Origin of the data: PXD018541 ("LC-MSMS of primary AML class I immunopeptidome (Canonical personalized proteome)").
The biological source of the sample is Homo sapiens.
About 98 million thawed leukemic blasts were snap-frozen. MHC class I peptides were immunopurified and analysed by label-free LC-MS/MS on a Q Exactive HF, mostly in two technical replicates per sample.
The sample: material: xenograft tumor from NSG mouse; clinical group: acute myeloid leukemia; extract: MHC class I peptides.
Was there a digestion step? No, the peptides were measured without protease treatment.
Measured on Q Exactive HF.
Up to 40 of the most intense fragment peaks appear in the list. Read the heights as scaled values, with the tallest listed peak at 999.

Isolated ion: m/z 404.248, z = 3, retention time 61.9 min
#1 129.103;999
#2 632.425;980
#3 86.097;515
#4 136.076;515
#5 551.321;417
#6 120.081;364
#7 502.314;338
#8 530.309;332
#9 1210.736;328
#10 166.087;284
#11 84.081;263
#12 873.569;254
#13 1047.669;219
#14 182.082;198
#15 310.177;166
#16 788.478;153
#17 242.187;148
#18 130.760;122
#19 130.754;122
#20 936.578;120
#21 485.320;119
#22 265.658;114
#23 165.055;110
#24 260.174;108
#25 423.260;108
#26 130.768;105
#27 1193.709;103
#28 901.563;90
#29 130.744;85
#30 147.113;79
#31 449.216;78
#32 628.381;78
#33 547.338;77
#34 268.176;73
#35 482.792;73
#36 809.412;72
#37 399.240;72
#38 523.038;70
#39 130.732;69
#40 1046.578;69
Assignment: KRVYLGALKY [99%]
Modified residues: none; Explained intensity: 42%; Species: Homo sapiens; Observed mass: 1209.722 Da; Order not fixed by the main ion series: K1-Y4, G6-A7
Identified fragments: 86.097 -> imm L/I, 136.076 -> imm Y, 551.321 -> y_5, 530.309 -> b_4-NH3, 1210.736 -> parent, 84.081 -> imm K-NH3, 873.569 -> a_8, 182.082 -> y_1, 310.177 -> y_2, 788.478 -> b_7, 265.658 -> b_4-NH3^2, 423.260 -> y_3, 901.563 -> b_8, 547.338 -> b_4, 268.176 -> b_2-NH3